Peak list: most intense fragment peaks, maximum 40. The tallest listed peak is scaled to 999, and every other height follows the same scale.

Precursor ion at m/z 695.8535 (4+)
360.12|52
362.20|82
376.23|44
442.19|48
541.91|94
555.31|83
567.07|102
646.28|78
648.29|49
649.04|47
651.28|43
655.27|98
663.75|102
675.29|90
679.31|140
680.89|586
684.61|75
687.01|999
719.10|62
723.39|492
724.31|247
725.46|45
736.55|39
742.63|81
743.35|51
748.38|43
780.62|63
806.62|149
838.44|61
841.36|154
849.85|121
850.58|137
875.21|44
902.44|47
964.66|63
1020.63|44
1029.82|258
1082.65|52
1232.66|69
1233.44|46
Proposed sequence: [TMT6plex]-YIQNVDHC[Carbamidomethyl]NTHSPFDPAIAPVR - 90%
Modified residues: a TMT 6/10/11-plex tag on the N-terminus and carbamidomethylation on C8
Elemental formula: C120[13C]4H187N34[15N]O36S
Calculated mass: 2779.3703 Da
Error: +5.2 ppm
Share of listed intensity explained: 57%
Backbone bonds with an ion: 7 of 21
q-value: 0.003
Taxon: Escherichia coli
Peptide ends: one end was not made by the enzyme
Order not shown by the fragments: Y1-N4, V5-H11, P13-F14, P16-A17, A19-R22
What each peak is:
b15 3+ 687.01
y7 723.39
b15 2+ 1029.82
y7 isotope 724.31
b11 2+ 806.62
b12 2+ 849.85
b12 3+ 567.07
y10 2+ 541.91
y5 555.31
y7 2+ 362.20
b17 3+ 742.63
y8 838.44
y10 1082.65
y4 442.19
b15-H2O 2+ 1020.63
b4 748.38

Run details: Sample source (organism): Escherichia coli. Sample conditions: strain: DH5-alpha; material: cell lysate digest; medium: LB broth. Enzyme used for proteolysis: trypsin. Acquisition: CID on Orbitrap Fusion. Fragment m/z values are accurate only to about 0.5.